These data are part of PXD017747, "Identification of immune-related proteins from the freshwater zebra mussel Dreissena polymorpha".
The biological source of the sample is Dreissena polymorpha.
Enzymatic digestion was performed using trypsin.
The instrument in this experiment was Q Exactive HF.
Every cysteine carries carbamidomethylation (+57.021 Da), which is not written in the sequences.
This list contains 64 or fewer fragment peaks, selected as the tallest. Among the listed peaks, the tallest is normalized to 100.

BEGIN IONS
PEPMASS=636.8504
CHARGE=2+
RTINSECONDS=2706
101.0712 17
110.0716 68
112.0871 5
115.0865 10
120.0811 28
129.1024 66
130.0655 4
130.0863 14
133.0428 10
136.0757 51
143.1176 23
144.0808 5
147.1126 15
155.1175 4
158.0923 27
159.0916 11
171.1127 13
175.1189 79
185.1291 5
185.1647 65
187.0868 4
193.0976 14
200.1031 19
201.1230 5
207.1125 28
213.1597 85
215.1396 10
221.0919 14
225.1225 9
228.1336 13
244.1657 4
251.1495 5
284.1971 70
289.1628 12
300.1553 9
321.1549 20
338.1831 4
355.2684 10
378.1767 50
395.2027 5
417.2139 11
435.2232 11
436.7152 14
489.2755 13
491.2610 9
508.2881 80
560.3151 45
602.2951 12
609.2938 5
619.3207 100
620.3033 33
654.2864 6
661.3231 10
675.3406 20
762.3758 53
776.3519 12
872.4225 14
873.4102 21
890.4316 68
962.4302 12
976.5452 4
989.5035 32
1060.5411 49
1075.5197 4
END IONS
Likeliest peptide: VLAVQSDASLGGR (99%)
Modified residues: none | Elemental formula: C53H93N17O19 | Monoisotopic mass: 1271.6834 Da | Mass error: +2.3 ppm | Intensity explained: 48% | Protein's organism: Dreissena polymorpha | Precursor neutral mass: 1271.686 Da | Residues the ladder does not order: V1-L2, S9-L10
Assignments: 101.0712 immonium Q; 112.0871 immonium R-NH3; 143.1176 int AV-CO; 158.0923 y1-NH3+; 171.1127 int AV; 175.1189 y1+; 185.1291 int LA; 185.1647 a2+; 201.1230 int SL; 213.1597 b2+; 228.1336 int VQ; 284.1971 b3+; 289.1628 y3+; 436.7152 y9-H2O++; 489.2755 y5+; 560.3151 y6+; 675.3406 y7+; 762.3758 y8+; 872.4225 y9-H2O+; 873.4102 y9-NH3+; 890.4316 y9+; 989.5035 y10+; 1060.5411 y11+